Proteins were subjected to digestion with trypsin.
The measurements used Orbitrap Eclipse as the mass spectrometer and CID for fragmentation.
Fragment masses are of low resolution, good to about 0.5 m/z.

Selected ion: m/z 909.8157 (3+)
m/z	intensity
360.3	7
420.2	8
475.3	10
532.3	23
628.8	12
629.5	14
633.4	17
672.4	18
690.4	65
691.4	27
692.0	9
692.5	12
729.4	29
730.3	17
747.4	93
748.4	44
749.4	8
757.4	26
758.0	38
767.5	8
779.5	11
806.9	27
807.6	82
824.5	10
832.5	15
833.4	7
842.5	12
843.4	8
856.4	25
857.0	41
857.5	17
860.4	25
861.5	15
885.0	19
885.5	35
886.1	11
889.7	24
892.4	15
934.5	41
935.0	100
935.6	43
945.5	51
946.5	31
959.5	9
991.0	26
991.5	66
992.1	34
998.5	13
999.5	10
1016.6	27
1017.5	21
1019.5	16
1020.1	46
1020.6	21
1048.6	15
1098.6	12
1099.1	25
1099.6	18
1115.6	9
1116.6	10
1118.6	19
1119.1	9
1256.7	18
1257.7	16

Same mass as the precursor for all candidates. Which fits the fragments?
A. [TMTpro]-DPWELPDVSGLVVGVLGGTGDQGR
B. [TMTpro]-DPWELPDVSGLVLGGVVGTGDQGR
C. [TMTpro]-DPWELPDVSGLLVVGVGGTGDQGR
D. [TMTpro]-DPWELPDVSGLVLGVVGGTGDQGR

A
Ion matches (b and y): 17 for A, 13 for B, 13 for C and 14 for D.

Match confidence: 99%
Fragment annotation:
360.3: y3
475.3: y4
532.3: y5
633.4: y6
690.4: y7
747.4: y8
860.4: y9
959.5: y10
1016.6: y11
1115.6: y12
420.2: b1
832.5: b4
945.5: b5
1256.7: b8
806.9: b12^2+
856.4: b13^2+
885.0: b14^2+
935.0: b15^2+
991.5: b16^2+
1020.1: b17^2+
1048.6: b18^2+
1099.1: b19^2+
729.4: y8-18
842.5: y9-18
998.5: y11-18
691.4: y7 iso1
748.4: y8 iso1
833.4: b4 iso1
861.5: y9 iso1
946.5: b5 iso1
1017.5: y11 iso1
1257.7: b8 iso1